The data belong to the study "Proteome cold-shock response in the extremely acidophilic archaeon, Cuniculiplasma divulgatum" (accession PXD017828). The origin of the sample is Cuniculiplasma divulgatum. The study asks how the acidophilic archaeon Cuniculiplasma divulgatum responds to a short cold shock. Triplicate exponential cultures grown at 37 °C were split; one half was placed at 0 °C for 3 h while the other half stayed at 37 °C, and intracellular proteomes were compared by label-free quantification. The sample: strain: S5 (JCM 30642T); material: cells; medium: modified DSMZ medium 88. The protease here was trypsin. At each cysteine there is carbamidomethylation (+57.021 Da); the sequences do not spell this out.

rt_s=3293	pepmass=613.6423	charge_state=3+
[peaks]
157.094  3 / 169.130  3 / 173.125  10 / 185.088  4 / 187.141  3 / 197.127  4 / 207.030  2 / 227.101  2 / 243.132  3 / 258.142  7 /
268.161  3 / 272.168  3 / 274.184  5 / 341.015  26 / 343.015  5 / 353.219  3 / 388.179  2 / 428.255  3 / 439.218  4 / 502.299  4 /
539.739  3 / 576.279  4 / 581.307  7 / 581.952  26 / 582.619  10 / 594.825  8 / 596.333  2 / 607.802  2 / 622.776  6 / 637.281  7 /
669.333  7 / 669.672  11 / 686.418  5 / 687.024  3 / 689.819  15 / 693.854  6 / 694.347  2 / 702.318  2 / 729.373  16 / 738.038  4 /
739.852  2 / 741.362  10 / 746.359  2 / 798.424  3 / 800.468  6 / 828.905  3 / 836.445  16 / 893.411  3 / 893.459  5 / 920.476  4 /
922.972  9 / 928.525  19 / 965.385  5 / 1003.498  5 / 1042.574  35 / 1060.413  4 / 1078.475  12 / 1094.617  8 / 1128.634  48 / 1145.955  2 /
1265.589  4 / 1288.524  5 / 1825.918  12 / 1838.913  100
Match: PSPVPGLILDDDDSKDR (35%)
Precursor neutral mass: 1837.905 Da
Peak annotations: 1838.913 is p; 1078.475 is y9; 965.385 is y8; 539.739 is y9^2+